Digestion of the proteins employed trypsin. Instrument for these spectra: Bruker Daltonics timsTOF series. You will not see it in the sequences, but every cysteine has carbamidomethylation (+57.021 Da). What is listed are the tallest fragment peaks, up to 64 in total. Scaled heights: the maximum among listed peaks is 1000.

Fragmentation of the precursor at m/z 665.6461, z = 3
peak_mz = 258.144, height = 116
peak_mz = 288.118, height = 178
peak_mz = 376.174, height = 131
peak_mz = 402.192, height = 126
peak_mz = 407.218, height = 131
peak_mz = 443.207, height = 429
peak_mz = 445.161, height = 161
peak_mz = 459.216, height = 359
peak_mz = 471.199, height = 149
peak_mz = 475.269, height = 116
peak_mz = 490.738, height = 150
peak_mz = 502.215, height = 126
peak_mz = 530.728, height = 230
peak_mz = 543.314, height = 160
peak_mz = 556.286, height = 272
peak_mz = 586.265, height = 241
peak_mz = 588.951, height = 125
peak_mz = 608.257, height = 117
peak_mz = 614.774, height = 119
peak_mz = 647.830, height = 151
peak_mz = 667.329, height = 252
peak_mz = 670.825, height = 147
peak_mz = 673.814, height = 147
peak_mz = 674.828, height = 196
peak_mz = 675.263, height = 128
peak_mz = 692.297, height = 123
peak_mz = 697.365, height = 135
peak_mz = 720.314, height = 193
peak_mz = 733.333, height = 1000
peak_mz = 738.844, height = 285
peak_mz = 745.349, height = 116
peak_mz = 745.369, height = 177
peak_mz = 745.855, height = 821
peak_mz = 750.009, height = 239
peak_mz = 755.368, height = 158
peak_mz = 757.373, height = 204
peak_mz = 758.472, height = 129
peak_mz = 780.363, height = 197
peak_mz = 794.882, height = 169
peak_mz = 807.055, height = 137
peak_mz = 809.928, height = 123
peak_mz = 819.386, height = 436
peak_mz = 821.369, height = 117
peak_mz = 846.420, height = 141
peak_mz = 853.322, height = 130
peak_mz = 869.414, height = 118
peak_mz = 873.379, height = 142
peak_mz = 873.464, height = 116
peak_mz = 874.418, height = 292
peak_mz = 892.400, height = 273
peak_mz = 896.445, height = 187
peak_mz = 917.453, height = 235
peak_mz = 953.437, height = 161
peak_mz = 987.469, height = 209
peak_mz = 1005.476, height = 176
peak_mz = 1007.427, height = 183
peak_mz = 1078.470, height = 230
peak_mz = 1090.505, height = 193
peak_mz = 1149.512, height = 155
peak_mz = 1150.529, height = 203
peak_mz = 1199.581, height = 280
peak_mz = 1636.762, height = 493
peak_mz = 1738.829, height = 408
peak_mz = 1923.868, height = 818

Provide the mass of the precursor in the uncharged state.
A neutral mass of 1993.916 Da follows from (m/z − 1.00728) × 3.

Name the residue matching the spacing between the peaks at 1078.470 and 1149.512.
The interval measures 71.042 and matches alanine (A), residue mass 71.037.

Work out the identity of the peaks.
m/z 586.265: y(5)
m/z 733.333: y(6)
m/z 846.420: y(7)
m/z 917.453: y(8)
m/z 745.349: y(13)^2
m/z 1636.762: y(14)
m/z 869.414: y(15)^2
m/z 1923.868: y(17)
m/z 692.297: b(7)
m/z 1078.470: b(10)
m/z 1149.512: b(11)
m/z 953.437: y(17)-H2O^2
m/z 530.728: b(10)-H2O^2
m/z 288.118: int(GET)
m/z 471.199: int(FEGH)

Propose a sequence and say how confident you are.
AGETFGEEKEAIFEGHIM (99%)

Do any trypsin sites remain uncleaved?
Cleavage was missed after K9, for a total of 1.